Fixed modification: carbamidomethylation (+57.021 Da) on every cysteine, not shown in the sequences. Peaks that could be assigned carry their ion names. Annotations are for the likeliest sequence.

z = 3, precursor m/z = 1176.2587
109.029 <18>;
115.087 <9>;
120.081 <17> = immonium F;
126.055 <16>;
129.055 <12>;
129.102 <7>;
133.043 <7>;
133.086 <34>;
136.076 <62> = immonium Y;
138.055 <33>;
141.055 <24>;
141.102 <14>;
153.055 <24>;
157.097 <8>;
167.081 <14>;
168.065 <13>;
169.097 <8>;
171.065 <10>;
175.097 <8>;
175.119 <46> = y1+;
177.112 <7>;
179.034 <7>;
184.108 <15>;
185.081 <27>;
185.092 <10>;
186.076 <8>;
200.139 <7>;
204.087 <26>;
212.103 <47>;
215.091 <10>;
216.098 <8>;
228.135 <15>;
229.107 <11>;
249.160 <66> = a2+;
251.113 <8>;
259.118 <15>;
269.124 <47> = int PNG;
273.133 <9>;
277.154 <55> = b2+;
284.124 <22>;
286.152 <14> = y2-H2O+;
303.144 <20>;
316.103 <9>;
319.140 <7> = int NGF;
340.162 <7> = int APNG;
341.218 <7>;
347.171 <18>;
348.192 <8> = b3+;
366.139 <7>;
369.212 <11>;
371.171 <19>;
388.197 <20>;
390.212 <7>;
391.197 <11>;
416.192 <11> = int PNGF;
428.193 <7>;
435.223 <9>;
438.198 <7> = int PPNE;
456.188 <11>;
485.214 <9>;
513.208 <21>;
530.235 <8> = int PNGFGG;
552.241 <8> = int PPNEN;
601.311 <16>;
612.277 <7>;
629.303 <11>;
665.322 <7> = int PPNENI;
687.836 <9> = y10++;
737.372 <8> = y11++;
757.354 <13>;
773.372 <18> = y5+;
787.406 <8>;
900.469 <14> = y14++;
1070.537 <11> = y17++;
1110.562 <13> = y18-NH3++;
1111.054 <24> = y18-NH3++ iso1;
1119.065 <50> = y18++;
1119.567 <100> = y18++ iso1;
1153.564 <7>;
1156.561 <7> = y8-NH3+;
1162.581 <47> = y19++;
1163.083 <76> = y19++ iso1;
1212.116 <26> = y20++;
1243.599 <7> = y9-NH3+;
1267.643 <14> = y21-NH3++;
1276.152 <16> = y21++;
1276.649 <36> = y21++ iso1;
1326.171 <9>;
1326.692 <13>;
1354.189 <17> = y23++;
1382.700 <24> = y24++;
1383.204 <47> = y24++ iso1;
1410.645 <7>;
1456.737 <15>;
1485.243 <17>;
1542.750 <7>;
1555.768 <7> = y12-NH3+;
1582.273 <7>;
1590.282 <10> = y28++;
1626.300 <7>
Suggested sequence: YLAPNGFGGVQVSPPNENIVVNSPFRPWWER
Confidence: 90%
Also possible: -
Modified residues: none
Chemical formula: C164H236N44O44
Theoretical neutral mass: 3525.7582 Da
Error: -1.1 ppm
Intensity explained: 53%
Bonds covered: 14 of 30
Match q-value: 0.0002
Precursor neutral mass: 3525.754 Da
Residues the ladder does not order: Y1-L2, P4-F7, G9-V10, P15-E17, N18-V20, N22-R26, P27-E30

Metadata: The biological source of the sample is Rattus norvegicus. The study defines the protein composition of scent marks deposited by female rats and compares it with voided urine and clitoral gland extracts to identify the tissue origin of scent proteins. Samples come from Brown Norway and Wistar Han laboratory females and from wild-caught females, and were analysed by label-free quantitative proteomics. Sample details: method: nanoLC-MS/MS, data-dependent acquisition, label-free. Proteins were digested with trypsin.